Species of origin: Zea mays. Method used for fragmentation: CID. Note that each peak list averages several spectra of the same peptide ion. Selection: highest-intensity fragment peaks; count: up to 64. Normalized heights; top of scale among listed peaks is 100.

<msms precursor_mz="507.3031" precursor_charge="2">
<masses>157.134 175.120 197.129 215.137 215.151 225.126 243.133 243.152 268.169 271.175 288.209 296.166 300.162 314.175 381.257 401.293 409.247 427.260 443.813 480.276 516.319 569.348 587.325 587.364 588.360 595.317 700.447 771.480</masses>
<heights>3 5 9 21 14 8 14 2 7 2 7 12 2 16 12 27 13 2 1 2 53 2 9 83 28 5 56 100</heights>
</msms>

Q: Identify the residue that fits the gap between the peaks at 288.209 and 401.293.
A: The observed gap, 113.084, agrees with the residue mass of leucine or isoleucine (L/I), 113.084.

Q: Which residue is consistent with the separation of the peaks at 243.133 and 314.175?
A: The step is 71.042; alanine (A) has residue mass 71.037 and matches it.

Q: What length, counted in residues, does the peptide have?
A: It has 9 residues.

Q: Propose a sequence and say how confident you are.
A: ELALADLIR
Reliability: very high

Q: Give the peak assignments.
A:
771.480 → y(7)+
587.364 → y(5)+
700.447 → y(6)+
516.319 → y(4)+
588.360 → y(5)+ M+1
401.293 → y(3)+
215.137 → a(2)+
314.175 → b(3)+
243.133 → b(2)+
409.247 → b(4)-H2O+
296.166 → b(3)-H2O+
225.126 → b(2)-H2O+
288.209 → y(2)+
595.317 → b(6)-H2O+
175.120 → y(1)+
427.260 → b(4)+
569.348 → y(5)-H2O+
480.276 → b(5)-H2O+
300.162 → LAD internal
271.175 → y(2)-NH3+

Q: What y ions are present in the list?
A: y1, y2, y3, y4, y5, y6 and y7.

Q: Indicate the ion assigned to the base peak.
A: The annotation at m/z 771.480 is y(7)+, which stands for the last 7 residues (ALADLIR), charge 1+.

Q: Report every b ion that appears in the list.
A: b2, b3 and b4.